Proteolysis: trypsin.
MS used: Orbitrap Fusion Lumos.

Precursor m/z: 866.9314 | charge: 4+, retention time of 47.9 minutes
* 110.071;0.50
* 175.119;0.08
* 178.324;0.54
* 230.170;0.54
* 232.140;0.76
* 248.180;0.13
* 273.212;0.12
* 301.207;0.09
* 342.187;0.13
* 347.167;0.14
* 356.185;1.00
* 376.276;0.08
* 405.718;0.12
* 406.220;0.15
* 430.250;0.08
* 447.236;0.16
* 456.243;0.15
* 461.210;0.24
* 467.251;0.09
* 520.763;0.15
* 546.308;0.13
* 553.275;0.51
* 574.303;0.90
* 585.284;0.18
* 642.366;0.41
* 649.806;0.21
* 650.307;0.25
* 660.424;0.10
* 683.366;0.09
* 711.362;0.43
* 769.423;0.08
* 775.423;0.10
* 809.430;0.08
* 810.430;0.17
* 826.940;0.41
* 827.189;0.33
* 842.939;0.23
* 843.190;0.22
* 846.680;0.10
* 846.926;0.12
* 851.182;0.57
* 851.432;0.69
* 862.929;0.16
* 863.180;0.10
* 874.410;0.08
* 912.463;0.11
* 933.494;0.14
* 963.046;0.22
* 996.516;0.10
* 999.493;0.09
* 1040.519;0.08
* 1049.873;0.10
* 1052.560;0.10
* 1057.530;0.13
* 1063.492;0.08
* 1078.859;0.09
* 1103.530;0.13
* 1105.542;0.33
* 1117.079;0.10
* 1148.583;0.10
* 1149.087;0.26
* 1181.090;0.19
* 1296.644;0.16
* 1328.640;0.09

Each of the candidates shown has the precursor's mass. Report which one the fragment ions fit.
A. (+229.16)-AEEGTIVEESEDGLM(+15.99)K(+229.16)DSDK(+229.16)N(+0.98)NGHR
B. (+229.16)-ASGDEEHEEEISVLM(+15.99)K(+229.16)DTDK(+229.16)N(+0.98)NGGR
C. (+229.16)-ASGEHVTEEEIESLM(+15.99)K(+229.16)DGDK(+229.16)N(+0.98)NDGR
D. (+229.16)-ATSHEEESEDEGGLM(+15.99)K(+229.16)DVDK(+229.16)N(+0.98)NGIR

Answer: C ((+229.16)-ASGEHVTEEEIESLM(+15.99)K(+229.16)DGDK(+229.16)N(+0.98)NDGR). Matching b and y ions: 3 for A, 3 for B, 21 for C and 3 for D.

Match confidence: highly likely
Also possible: (+229.16)-ASGEHVTEEEIESLM(+15.99)K(+229.16)DGDK(+229.16)NN(+0.98)DGR: less likely
Marked peaks (top candidate):
b5²⁺ 356.185
b4 574.303
y2 232.140
whole tag 230.170
y8²⁺ 553.275
H immonium 110.071
b5 711.362
y8 1105.542
b10²⁺+i 650.307
y4 461.210
b10²⁺ 649.806
b9²⁺ 585.284
b6 810.430
y11²⁺ 862.929
b7-H2O²⁺ 447.236
b7²⁺ 456.243
b8²⁺ 520.763
y6 933.494
y3 347.167
a4 546.308
b6²⁺ 405.718
a1 273.212
y16²⁺ 1148.583
a5 683.366
y6²⁺ 467.251
b1 301.207
y1 175.119
b8 1040.519